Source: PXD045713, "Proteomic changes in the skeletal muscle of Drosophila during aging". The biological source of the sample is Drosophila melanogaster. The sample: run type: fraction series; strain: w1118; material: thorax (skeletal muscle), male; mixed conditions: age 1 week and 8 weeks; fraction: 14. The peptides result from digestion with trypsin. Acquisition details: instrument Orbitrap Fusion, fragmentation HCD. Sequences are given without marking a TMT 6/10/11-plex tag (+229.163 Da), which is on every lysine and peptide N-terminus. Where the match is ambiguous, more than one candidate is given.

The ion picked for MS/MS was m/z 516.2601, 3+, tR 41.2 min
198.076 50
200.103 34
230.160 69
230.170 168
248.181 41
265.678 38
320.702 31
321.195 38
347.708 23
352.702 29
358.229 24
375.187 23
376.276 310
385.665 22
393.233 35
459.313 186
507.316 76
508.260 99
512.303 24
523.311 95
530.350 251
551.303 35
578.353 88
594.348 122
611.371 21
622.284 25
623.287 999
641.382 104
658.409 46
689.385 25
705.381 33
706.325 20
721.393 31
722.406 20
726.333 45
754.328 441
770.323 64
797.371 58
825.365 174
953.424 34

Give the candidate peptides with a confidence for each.
YDDMAQAM(ox)K
Est. probability: 99%

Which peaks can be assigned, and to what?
{"b3": 623.287, "b4": 754.328, "y1": 376.276, "y3-64": 530.350, "y2-64": 459.313, "b5": 825.365, "cleaved tag": 230.170, "y3": 594.348, "b2": 508.260, "y2": 523.311, "a5": 797.371, "y4-64": 658.409, "a4": 726.333, "b1": 393.233, "b6": 953.424, "int AQ": 200.103, "y4-17": 705.381, "y4": 722.406}

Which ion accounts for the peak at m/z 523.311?
mz=523.311; ion=y2; description=the last 2 residues (MK), charge 1+

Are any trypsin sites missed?
No missed sites.

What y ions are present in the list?
y1, y2, y3 and y4.